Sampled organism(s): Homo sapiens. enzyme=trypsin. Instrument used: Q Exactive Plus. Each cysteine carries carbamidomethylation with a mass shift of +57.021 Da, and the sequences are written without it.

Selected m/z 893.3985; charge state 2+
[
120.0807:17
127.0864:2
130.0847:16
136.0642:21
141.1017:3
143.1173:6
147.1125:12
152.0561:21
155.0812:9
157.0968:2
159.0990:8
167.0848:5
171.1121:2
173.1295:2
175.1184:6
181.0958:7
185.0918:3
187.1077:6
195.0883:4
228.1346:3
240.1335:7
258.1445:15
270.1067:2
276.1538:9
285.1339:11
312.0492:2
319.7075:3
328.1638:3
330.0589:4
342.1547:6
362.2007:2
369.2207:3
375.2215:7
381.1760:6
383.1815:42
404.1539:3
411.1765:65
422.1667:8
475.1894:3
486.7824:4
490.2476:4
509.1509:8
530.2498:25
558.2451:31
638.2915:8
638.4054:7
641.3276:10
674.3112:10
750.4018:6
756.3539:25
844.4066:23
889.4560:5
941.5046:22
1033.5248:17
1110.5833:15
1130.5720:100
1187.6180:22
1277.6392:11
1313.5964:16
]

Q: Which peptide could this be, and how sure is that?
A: S(ph)FGHFPGPEFLDVEK
ID confidence: confident

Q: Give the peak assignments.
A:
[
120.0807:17 immonium F
127.0864:2 internal PG-CO
130.0847:16 y1-NH3+
136.0642:21 ?
141.1017:3 ?
143.1173:6 ?
147.1125:12 y1+
152.0561:21 ?
155.0812:9 internal PG
157.0968:2 ?
159.0990:8 ?
167.0848:5 ?
171.1121:2 ?
173.1295:2 ?
175.1184:6 ?
181.0958:7 ?
185.0918:3 ?
187.1077:6 ?
195.0883:4 internal GH
228.1346:3 ?
240.1335:7 ?
258.1445:15 y2-H2O+
270.1067:2 ?
276.1538:9 y2+
285.1339:11 internal HF
312.0492:2 ?
319.7075:3 ?
328.1638:3 ?
330.0589:4 ?
342.1547:6 internal FGH
362.2007:2 ?
369.2207:3 ?
375.2215:7 y3+
381.1760:6 internal PGPE
383.1815:42 ?
404.1539:3 ?
411.1765:65 b4-H3PO4+
422.1667:8 ?
475.1894:3 ?
486.7824:4 ?
490.2476:4 y4+
509.1509:8 b4+
530.2498:25 ?
558.2451:31 b5-H3PO4+
638.2915:8 ?
638.4054:7 ?
641.3276:10 internal PGPEFL
674.3112:10 ?
750.4018:6 y6+
756.3539:25 ?
844.4066:23 parent-H3PO4++
889.4560:5 ?
941.5046:22 ?
1033.5248:17 y9+
1110.5833:15 ?
1130.5720:100 y10+
1187.6180:22 ?
1277.6392:11 y11+
1313.5964:16 b12-H3PO4+
]

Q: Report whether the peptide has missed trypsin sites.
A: No, none.

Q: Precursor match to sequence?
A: Calculated m/z 893.3978 implies an error of +0.8 ppm.